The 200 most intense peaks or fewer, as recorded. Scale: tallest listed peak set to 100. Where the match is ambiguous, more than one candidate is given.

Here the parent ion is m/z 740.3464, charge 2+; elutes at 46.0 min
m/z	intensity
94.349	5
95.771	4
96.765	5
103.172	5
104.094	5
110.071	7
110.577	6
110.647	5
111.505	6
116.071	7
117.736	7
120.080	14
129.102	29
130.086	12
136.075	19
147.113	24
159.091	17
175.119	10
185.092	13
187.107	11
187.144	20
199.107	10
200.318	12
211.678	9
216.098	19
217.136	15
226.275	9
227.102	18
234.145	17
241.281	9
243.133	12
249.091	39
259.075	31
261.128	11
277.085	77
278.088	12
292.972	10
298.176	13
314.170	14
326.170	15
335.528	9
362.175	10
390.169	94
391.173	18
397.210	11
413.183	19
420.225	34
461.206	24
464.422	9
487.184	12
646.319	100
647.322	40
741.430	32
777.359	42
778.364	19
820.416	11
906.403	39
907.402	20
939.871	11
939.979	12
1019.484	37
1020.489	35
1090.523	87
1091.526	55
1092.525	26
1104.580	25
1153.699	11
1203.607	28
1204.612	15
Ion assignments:
y_1-H2O: 129.102
y_1-NH3: 130.086
y_1: 147.113
W immonium: 159.091
int(PE-CO): 199.107
int(PE): 227.102
y_2: 234.145
int(EI): 243.133
a_2: 249.091
b_2-H2O: 259.075
b_2: 277.085
b_2 isotope: 278.088
int(EIA): 314.170
b_3-CH4SO: 326.170
a_3: 362.175
b_3: 390.169
b_3 isotope: 391.173
b_4-CH4SO: 397.210
int(PEW): 413.183
y_3: 420.225
b_4: 461.206
int(EMPE): 487.184
y_5: 646.319
y_5 isotope: 647.322
y_6: 777.359
y_6 isotope: 778.364
y_7: 906.403
y_7 isotope: 907.402
y_8: 1019.484
y_8 isotope: 1020.489
y_9: 1090.523
y_9 isotope: 1091.526
y_9 2nd isotope: 1092.525
y_10: 1203.607
y_10 isotope: 1204.612
Sequences that fit:
  M[Oxidation]EIALEMPEWSK	99%
Chemical formula: C65H102N14O21S2 | Calculated mass: 1478.6785 Da | Error: -0.2 ppm | Share of listed intensity explained: 74% | Bond coverage: 9 of 11 | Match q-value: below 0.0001 | Precursor neutral mass: 1478.678 Da

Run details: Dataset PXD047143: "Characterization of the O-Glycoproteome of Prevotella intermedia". This one is from Prevotella intermedia ATCC 25611 = DSM 20706. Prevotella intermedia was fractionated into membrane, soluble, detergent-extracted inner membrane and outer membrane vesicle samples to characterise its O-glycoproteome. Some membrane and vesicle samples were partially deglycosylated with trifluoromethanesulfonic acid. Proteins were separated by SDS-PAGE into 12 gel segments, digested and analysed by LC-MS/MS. Experimental condition: strain: ATCC 25611. The enzyme used for digestion was trypsin. Spectra were acquired on Orbitrap Fusion Lumos.